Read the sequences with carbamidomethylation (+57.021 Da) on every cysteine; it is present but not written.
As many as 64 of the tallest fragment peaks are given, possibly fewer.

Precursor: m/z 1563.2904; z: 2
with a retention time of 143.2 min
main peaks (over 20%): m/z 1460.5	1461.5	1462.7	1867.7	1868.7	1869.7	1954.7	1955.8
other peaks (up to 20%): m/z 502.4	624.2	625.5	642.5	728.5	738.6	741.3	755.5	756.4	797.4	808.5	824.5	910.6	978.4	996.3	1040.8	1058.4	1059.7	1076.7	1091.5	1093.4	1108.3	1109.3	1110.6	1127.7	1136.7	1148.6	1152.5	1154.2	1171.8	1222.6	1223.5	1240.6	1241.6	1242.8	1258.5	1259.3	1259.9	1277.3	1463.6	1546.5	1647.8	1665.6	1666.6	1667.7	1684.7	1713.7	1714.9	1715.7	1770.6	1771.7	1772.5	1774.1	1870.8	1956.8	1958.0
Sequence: LATMSNPVLMLSPGPGVPSEAGCMPELLTR (90%)
Molecular formula: C134H225N35O42S4; Theoretical neutral mass: 3124.5429 Da; Precursor error: +7.5 ppm; Bond coverage: 8 of 29; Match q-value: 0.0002; Source protein: Bifunctional protein TrpGD (trpGD, P00904); Protein's organism: Escherichia coli; Precursor neutral mass: 3124.566 Da; Order not shown by the fragments: L1-M10, P15-V17, P18-M24, P25-E26, L27-R30
Annotation:
* 1868.7 = y18 isotope
* 1867.7 = y18
* 1461.5 = y13 isotope
* 1460.5 = y13
* 1954.7 = y19
* 1955.8 = y19 isotope
* 1665.6 = b17
* 1240.6 = b12-H2O
* 1666.6 = b17 isotope
* 1058.4 = b10
* 728.5 = y6
* 1647.8 = b17-H2O
* 1770.6 = y17
* 1713.7 = y16
* 502.4 = y4
* 797.4 = b8-NH3

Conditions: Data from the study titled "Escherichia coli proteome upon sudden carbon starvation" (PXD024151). Sample: Escherichia coli. Conditions of this sample: material: cells. Protease: trypsin. Mass spectrometer LTQ Orbitrap Elite, fragmentation CID. Fragment tolerance: 0.5 m/z.